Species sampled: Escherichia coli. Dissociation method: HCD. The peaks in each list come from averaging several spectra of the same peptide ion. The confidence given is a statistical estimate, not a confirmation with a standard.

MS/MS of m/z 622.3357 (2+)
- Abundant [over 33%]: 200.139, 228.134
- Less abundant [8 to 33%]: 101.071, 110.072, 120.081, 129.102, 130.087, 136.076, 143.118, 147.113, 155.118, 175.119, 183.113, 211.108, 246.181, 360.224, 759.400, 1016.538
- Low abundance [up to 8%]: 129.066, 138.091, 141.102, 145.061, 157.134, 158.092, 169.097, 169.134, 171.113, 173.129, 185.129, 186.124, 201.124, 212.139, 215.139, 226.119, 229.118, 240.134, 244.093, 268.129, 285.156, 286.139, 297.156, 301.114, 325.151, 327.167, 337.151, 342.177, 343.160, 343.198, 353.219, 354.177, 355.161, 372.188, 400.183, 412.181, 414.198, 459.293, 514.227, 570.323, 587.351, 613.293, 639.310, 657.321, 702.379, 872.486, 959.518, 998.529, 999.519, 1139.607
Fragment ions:
  147.113 y_1
  246.181 y_2
  360.224 y_3
  459.293 y_4
  587.351 y_5
  702.379 y_6
  759.400 y_7
  872.486 y_8
  959.518 y_9
  1016.538 y_10
  228.134 b_2
  285.156 b_3
  372.188 b_4
  657.321 b_7
  129.102 y_1-H2O
  130.087 y_1-NH3
  343.198 y_3-NH3
  570.323 y_5-NH3
  999.519 y_10-NH3
  211.108 b_2-NH3
  268.129 b_3-NH3
  354.177 b_4-H2O
  355.161 b_4-NH3
  639.310 b_7-H2O
  200.139 a_2
  143.118 internal LG-CO
  145.061 internal GS
  171.113 internal LG
  173.129 internal SL-CO
  183.113 internal SL-H2O
  201.124 internal SL
  244.093 internal DQ
  286.139 internal LGD
  301.114 internal GDQ
  342.177 internal QVN
  343.160 internal DQV
  400.183 internal GDQV
  414.198 internal LGDQ
  101.071 Q immonium
Ranked matches: {"NLGSLGDQVNVK": "99%"}
Intensity explained: 74%
Cleavages seen: 10 of 11
Source protein: Large ribosomal subunit protein bL9 (rplI, P0A7R1)
Organism: Escherichia coli
Stretches of unproven order: N1-L2